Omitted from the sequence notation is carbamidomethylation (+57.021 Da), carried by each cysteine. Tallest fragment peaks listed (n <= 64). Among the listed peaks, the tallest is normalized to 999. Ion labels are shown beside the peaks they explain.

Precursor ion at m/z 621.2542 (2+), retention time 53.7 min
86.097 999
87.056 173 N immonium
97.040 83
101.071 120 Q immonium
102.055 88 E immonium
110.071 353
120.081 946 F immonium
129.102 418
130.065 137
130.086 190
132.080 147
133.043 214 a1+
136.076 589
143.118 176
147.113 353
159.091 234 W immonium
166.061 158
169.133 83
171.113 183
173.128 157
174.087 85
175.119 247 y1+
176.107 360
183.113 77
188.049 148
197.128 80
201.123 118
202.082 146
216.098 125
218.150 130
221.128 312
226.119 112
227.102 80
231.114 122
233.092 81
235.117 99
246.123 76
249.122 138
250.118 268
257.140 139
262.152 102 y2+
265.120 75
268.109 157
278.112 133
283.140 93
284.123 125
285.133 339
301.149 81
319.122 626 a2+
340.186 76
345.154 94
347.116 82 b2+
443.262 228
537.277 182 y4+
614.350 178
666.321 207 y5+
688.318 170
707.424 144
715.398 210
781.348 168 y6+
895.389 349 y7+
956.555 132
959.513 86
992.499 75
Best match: CWNDEFQSR [highly likely, 90%]
Modified residues: only the fixed ones | Molecular formula: C52H72N16O18S | Cleavages seen: 6 of 8 | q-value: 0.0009 | Order not shown by the fragments: C1-W2, F6-Q7

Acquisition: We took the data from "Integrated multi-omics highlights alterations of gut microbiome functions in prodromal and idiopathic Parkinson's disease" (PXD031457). Conditions of this sample: organism: human gut metagenome; material: feces. The digest was prepared with trypsin. Data were collected on Q Exactive HF.